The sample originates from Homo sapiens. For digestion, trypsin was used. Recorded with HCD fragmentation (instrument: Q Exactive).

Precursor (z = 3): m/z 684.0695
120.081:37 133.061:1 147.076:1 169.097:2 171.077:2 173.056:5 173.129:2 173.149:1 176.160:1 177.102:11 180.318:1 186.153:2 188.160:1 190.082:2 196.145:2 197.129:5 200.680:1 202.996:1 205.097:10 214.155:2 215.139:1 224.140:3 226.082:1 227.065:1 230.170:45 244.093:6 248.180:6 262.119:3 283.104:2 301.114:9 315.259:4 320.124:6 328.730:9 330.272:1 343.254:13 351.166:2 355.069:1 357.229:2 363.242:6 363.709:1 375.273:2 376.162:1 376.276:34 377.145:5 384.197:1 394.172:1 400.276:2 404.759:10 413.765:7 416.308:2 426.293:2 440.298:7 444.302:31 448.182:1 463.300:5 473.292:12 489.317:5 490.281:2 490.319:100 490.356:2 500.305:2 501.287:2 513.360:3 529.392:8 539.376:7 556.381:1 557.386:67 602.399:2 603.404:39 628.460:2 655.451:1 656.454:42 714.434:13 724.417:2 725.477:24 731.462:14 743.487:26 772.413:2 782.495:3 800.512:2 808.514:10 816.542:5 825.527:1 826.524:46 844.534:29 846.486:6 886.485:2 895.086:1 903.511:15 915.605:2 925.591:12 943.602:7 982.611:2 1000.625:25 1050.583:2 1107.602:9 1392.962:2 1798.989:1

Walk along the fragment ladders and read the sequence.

Precursor m/z 684.0695, charge 3+, neutral mass 2049.187 Da.

y ladder, starting at 19.018 for water plus a proton, read from the C-terminus:
y1 376.276: +357.258 = K(+229.16)
y2 490.319: +114.043 = N
y3 603.404: +113.085 = L/I
y4 731.462: +128.058 = Q
y5 846.486: +115.024 = D
y6 903.511: +57.025 = G
y7 1050.583: +147.072 = F
y8 1107.602: +57.019 = G
The last y ion falls 942.59 short of MH+, which corresponds to a gap (residues unknown)

The b ions, taken from the N-terminus, build up from a proton (1.007):
b1 343.254: +342.247 = L/I with the terminal +229.16
b2 444.302: +101.048 = T
b3 557.386: +113.084 = L/I
b4 656.454: +99.068 = V
b5 743.487: +87.033 = S
b6 844.534: +101.047 = T
b7 943.602: +99.068 = V
b8 1000.625: +57.023 = G

The matched peptide is [TMT6plex]-LTIVSTVGFGDQINK[TMT6plex], calculated mass 2049.188 Da. The ladders do not distinguish L from I.

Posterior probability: 99%
Peaks accounted for:
m/z 120.081: F immonium
m/z 173.056: internal GD
m/z 177.102: internal GF-CO
m/z 197.129: internal TI-H2O
m/z 205.097: internal GF
m/z 215.139: internal TI
m/z 230.170: tag ion
m/z 244.093: internal DQ
m/z 262.119: internal GFG
m/z 301.114: internal GDQ
m/z 315.259: a1
m/z 320.124: internal FGD
m/z 343.254: b1
m/z 376.276: y1
m/z 377.145: internal GFGD
m/z 416.308: a2
m/z 426.293: b2-H2O
m/z 444.302: b2
m/z 448.182: internal FGDQ
m/z 473.292: y2-NH3
m/z 490.319: y2
m/z 529.392: a3
m/z 539.376: b3-H2O
m/z 557.386: b3
m/z 603.404: y3
m/z 628.460: a4
m/z 656.454: b4
m/z 714.434: y4-NH3
m/z 725.477: b5-H2O
m/z 731.462: y4
m/z 743.487: b5
m/z 816.542: a6
m/z 826.524: b6-H2O
m/z 844.534: b6
m/z 846.486: y5
m/z 886.485: y6-NH3
m/z 903.511: y6
m/z 915.605: a7
m/z 925.591: b7-H2O
m/z 943.602: b7
m/z 982.611: b8-H2O
m/z 1000.625: b8
m/z 1050.583: y7
m/z 1107.602: y8